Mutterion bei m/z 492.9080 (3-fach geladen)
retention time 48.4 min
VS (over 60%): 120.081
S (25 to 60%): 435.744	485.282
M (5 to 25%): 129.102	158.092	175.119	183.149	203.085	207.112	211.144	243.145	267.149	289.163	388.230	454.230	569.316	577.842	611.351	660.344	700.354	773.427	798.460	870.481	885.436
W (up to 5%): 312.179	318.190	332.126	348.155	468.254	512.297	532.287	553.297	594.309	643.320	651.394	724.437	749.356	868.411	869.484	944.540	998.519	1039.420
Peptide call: MAEFIGQMGTVHR
Conf.: 99%
Modified residues: none
Chemical formula: C63H101N19O18S2
Precursor error: +0.6 ppm
Bond coverage: 9 of 12
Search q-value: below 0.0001
Species: Mus musculus
Order not fixed by the main ion series: M1-A2, G6-Q7, T10-V11
Ions assigned: 120.081 is immonium F, 158.092 is y1-NH3, 175.119 is y1, 203.085 is b2, 312.179 is y2, 332.126 is b3, 348.155 is int. AEF, 512.297 is y4, 569.316 is y5, 700.354 is y6, 868.411 is y8-NH3, 885.436 is y8, 998.519 is y9

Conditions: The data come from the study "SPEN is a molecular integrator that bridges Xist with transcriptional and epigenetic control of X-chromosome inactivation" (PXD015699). The sample comes from Mus musculus. Experimental condition: material: nuclear extract; extract: GFP-trap immunoprecipitate. For digestion, trypsin was used. The instrument was Q Exactive HF-X, and the fragmentation method was HCD.